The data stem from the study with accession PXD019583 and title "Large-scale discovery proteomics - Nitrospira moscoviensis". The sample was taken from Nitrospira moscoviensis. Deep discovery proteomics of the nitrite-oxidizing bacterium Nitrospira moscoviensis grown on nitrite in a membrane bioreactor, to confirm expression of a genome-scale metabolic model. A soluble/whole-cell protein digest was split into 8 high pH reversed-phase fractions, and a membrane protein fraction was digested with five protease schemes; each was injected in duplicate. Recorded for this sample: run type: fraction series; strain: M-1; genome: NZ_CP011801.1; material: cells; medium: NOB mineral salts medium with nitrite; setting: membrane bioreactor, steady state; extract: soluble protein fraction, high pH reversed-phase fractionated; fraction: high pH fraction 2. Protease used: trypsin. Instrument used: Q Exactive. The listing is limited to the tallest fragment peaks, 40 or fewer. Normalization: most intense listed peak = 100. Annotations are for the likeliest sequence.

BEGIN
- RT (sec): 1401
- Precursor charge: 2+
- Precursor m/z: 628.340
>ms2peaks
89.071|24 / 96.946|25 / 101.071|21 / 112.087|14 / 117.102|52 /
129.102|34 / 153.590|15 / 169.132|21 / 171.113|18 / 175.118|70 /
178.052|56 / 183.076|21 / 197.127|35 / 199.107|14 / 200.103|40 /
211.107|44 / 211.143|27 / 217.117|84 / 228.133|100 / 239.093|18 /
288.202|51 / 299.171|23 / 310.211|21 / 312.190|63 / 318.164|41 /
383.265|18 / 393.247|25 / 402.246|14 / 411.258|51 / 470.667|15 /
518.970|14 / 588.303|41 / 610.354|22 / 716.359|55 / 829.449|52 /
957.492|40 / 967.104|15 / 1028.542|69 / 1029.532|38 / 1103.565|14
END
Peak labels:
  175.118 y_1
  402.246 y_3
  588.303 y_5
  716.359 y_6
  829.449 y_7
  957.492 y_8
  1028.542 y_9
  228.133 b_2
  299.171 b_3
  211.107 b_2-17
  101.071 immonium Q
  112.087 immonium R-17
Ranking:
1. VQAQIQGEQVR (99%)
Monoisotopic mass: 1254.6680 Da; Intensity explained: 38%; Bonds covered: 7 of 10; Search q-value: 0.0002; Taxon: Nitrospira moscoviensis; Residues whose order the peaks leave open: V1-Q2, G7-E8, Q9-V10